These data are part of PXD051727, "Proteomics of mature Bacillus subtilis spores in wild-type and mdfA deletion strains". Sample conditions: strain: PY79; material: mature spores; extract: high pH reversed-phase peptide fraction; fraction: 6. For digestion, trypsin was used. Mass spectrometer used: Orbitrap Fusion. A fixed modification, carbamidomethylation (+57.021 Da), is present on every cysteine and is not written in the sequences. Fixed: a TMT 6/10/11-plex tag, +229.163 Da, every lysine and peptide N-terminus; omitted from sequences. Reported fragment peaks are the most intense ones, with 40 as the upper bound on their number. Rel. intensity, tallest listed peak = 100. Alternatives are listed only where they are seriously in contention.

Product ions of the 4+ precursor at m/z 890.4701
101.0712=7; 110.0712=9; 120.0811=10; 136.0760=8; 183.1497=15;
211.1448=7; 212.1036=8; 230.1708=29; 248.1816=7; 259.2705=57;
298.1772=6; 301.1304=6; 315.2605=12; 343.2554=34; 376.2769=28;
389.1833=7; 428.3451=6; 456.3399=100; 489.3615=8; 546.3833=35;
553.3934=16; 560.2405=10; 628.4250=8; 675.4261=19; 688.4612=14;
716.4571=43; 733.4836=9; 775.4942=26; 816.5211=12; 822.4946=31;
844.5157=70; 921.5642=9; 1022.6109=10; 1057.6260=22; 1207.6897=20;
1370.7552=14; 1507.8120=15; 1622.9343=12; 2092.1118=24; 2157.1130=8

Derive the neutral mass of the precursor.
A neutral mass of 3557.851 Da follows from (m/z − 1.00728) × 4.

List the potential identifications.
IIPYQPLSM[Oxidation]DPAAM[Oxidation]VYHYGQTVFEGLK (confidence 0.99)

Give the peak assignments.
376.2769 = y1+; 489.3615 = y2+; 546.3833 = y3+; 675.4261 = y4+; 822.4946 = y5+; 921.5642 = y6+; 1022.6109 = y7+; 1207.6897 = y9+; 1370.7552 = y10+; 1507.8120 = y11+; 343.2554 = b1+; 456.3399 = b2+; 553.3934 = b3+; 716.4571 = b4+; 844.5157 = b5+; 2092.1118 = y17-CH4SO+; 315.2605 = a1+; 428.3451 = a2+; 688.4612 = a4+; 816.5211 = a5+; 183.1497 = int. IP-CO; 211.1448 = int. IP; 298.1772 = int. PLS; 301.1304 = int. YH; 389.1833 = int. PYQ; 560.2405 = int. PLSM[Oxidation]D; 101.0712 = Imm-Q; 110.0712 = Imm-H; 120.0811 = Imm-F; 136.0760 = Imm-Y; 230.1708 = intact tag